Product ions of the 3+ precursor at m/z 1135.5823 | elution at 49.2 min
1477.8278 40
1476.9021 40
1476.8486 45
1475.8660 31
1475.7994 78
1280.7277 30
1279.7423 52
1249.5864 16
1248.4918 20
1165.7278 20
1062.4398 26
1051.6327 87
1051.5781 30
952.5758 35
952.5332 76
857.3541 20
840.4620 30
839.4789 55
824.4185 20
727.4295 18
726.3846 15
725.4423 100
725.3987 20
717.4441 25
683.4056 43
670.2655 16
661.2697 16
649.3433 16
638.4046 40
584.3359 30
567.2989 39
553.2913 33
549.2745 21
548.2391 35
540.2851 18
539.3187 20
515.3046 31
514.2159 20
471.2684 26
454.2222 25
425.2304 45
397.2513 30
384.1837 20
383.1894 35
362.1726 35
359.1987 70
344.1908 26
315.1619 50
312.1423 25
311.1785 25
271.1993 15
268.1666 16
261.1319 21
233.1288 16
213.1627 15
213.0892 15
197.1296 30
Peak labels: y3 (359.20), y5 (515.30), y7 (725.44), y8 (839.48), y9 (952.58), y10 (1051.63), y12 (1279.74), y14 (1475.87), b6 (584.34), b7 (683.41), b5-NH3 (454.22), internal-PVA (268.17), internal-PYT (362.17), internal-PYTAD (548.24)
Sequence: GIVSNIVPVADMPYTADGEPVDIVLNPLGVPSR
P(correct): 90%
Modified residues: none; Theoretical neutral mass: 3403.7697 Da; Mass error: -13.1 ppm; Backbone bonds with an ion: 10 of 32; Observed mass: 3403.725 Da; Residues whose order the peaks leave open: G1-I6, P8-E19, P20-V21, D22-I23, P27-L28, G29-V30, P31-R33

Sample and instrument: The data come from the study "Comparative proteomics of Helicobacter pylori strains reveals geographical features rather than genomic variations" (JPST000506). Sample details: organism: Helicobacter pylori. Proteolysis: trypsin.